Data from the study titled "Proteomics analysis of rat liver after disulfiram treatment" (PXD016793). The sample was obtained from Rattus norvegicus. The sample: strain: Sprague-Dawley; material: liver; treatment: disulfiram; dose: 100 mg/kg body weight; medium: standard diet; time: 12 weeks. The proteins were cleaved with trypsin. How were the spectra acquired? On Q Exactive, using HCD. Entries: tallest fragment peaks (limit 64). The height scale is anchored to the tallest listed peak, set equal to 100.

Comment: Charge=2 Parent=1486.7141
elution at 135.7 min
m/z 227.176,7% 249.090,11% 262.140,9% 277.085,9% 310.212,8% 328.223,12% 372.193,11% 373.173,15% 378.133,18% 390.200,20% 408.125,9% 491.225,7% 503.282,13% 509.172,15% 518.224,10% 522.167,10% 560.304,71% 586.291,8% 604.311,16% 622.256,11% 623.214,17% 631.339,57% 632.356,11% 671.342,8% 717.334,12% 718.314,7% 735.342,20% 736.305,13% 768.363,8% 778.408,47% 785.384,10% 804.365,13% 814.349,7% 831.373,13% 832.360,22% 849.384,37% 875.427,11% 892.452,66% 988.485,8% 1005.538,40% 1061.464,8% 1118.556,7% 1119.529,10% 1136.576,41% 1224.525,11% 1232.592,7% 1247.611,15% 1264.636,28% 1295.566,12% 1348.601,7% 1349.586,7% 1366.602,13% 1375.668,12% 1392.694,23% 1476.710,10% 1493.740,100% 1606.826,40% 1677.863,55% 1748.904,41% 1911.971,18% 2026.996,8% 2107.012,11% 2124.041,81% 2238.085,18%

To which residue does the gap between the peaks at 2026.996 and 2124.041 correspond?
Observed 97.045, residue mass 97.053, matched to proline (P).

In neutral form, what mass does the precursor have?
2971.414 Da [(m/z − 1.00728) × 2].

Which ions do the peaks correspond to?
262.140 (y2) | 390.200 (y3) | 503.282 (y4) | 560.304 (y5) | 631.339 (y6) | 778.408 (y7) | 892.452 (y8) | 1005.538 (y9) | 1136.576 (y10) | 1264.636 (y11) | 1392.694 (y12) | 1493.740 (y13) | 1606.826 (y14) | 1677.863 (y15) | 1748.904 (y16) | 1911.971 (y17) | 2026.996 (y18) | 2124.041 (y19) | 2238.085 (y20) | 227.176 (b2) | 328.223 (b3) | 735.342 (b6) | 849.384 (b7) | 1061.464 (b9) | 1224.525 (b10) | 1295.566 (b11) | 1366.602 (b12) | 373.173 (y3-NH3) | 875.427 (y8-NH3) | 1247.611 (y11-NH3) | 1375.668 (y12-NH3) | 1476.710 (y13-NH3) | 2107.012 (y19-NH3) | 310.212 (b3-H2O) | 586.291 (b5-H2O) | 671.342 (b6-CH4SO) | 717.334 (b6-H2O) | 785.384 (b7-CH4SO) | 831.373 (b7-H2O) | 832.360 (b7-NH3) | 1348.601 (b12-H2O) | 1349.586 (b12-NH3) | 249.090 (int(TM(ox))) | 277.085 (int(M(ox)E)) | 378.133 (int(TM(ox)E)) | 408.125 (int(M(ox)EM)) | 509.172 (int(TM(ox)EM)) | 518.224 (int(PDYAA)) | 522.167 (int(M(ox)EMN))

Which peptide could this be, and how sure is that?
LLTM(ox)EMNPDYAAITQQMLNFAGLQDK
Probability correct: 0.98
Alternative assignments: nothing close

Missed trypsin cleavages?
Zero missed sites.